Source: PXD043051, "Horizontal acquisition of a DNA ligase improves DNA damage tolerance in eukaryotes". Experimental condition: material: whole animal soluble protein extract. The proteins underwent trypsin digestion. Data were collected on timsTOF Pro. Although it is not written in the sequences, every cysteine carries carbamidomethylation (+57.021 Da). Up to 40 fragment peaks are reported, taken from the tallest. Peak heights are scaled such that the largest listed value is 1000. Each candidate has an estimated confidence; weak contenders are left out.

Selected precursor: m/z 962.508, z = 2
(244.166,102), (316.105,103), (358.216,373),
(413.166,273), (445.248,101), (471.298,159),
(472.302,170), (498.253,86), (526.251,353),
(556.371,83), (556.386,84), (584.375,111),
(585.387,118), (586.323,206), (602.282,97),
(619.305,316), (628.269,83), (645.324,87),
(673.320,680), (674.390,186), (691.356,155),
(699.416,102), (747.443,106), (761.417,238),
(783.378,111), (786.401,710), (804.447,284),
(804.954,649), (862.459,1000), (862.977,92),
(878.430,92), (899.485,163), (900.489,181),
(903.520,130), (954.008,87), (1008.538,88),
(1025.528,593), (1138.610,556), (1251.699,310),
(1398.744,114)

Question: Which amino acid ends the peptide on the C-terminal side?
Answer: Residue: lysine (K).

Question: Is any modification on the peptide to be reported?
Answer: Modifications to report: none.

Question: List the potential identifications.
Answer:
* AEDPLFILYTSGSTGKPK	99%

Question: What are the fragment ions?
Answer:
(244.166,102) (y2), (316.105,103) (unassigned), (358.216,373) (internal PLF),
(413.166,273) (b4), (445.248,101) (unassigned), (471.298,159) (internal PLFI),
(472.302,170) (unassigned), (498.253,86) (a5), (526.251,353) (b5),
(556.371,83) (unassigned), (556.386,84) (unassigned), (584.375,111) (unassigned),
(585.387,118) (unassigned), (586.323,206) (unassigned), (602.282,97) (unassigned),
(619.305,316) (unassigned), (628.269,83) (unassigned), (645.324,87) (a6),
(673.320,680) (b6), (674.390,186) (y7), (691.356,155) (unassigned),
(699.416,102) (unassigned), (747.443,106) (internal PLFILY), (761.417,238) (y8),
(783.378,111) (unassigned), (786.401,710) (b7), (804.447,284) (unassigned),
(804.954,649) (y15(2+)), (862.459,1000) (y9), (862.977,92) (unassigned),
(878.430,92) (unassigned), (899.485,163) (b8), (900.489,181) (b8 13C),
(903.520,130) (unassigned), (954.008,87) (p-17(2+)), (1008.538,88) (unassigned),
(1025.528,593) (y10), (1138.610,556) (y11), (1251.699,310) (y12),
(1398.744,114) (y13)